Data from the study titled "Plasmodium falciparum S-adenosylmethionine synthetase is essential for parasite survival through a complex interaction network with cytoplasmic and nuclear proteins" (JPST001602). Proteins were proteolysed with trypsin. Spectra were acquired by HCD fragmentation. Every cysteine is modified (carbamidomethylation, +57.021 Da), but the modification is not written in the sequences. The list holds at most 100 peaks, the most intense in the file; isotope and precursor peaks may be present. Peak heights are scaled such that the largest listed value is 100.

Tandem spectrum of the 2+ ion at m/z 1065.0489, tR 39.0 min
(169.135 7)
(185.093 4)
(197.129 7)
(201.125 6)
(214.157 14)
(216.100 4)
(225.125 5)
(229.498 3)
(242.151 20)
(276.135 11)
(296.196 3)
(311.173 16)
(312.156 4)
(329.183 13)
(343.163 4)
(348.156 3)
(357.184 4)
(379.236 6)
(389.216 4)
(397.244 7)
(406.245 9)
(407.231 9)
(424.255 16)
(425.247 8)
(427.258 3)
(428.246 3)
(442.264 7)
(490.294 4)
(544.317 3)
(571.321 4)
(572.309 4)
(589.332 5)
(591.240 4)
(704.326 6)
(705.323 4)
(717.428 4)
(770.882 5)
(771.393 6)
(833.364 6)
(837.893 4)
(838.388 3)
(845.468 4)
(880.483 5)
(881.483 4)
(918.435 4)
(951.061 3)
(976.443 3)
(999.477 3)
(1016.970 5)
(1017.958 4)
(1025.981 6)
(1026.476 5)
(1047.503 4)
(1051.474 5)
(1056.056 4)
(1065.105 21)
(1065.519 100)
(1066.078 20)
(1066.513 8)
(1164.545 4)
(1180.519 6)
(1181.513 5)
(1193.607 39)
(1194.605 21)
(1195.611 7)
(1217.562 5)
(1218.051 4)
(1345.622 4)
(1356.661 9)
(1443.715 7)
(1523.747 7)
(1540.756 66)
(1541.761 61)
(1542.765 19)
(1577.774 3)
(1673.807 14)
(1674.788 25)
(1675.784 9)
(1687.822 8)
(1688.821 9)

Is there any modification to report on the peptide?
Nope.

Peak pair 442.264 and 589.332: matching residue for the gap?
The interval measures 147.068 and matches phenylalanine (F), residue mass 147.068.

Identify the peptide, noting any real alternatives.
  QLSLFPSYPSEYNIEITK (confidence 99%)

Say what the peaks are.
int PS 185.09
int LS 201.13
a2 214.16
b2-NH3 225.13
b2 242.15
b3-H2O 311.17
b3-NH3 312.16
b3 329.18
int PSY 348.16
b4-H2O 424.26
b4-NH3 425.25
b4 442.26
y4 490.29
b5-H2O 571.32
b5-NH3 572.31
b5 589.33
int PSEYN 591.24
int PSEYNI 704.33
y6 717.43
y13²⁺ 770.88
y7 880.48
y7 13C 881.48
precursor-H2O²⁺ 1056.06
y10 1193.61
y10 13C 1194.61
y10 13C2 1195.61
y11 1356.66
y12 1443.72
y13-NH3 1523.75
y13 1540.76
y13 13C 1541.76
y13 13C2 1542.77
y14 1687.82
y14 13C 1688.82